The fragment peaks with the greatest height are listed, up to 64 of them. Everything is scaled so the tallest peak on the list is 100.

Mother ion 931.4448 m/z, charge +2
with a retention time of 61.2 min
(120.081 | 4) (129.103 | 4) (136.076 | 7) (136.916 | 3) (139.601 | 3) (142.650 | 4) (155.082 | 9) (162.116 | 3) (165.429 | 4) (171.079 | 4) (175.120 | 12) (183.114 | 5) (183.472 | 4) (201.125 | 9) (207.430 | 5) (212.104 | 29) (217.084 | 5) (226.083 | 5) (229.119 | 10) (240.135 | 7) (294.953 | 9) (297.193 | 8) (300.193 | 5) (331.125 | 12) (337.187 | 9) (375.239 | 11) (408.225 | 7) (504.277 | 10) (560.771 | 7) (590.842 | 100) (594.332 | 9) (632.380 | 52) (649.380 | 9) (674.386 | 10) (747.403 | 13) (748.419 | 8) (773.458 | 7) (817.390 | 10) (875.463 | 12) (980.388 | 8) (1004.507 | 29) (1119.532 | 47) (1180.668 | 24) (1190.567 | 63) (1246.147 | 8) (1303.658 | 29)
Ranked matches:
1. VENSELADEQDKETVR [high, 99%]
Formula: C75H124N22O33
Monoisotopic mass: 1860.8701 Da
Precursor error: +2.6 ppm
Matched intensity: 50%
Taxon: Homo sapiens
Fragment annotation: 175.120: y1, 201.125: a2, 217.084: int SE, 229.119: b2, 331.125: int ENS, 375.239: y3, 504.277: y4, 632.380: y5, 747.403: y6, 817.390: y14 2+, 875.463: y7, 1004.507: y8, 1119.532: y9, 1190.567: y10, 1303.658: y11

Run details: Organism of origin: Homo sapiens. Fragment ions were generated by HCD.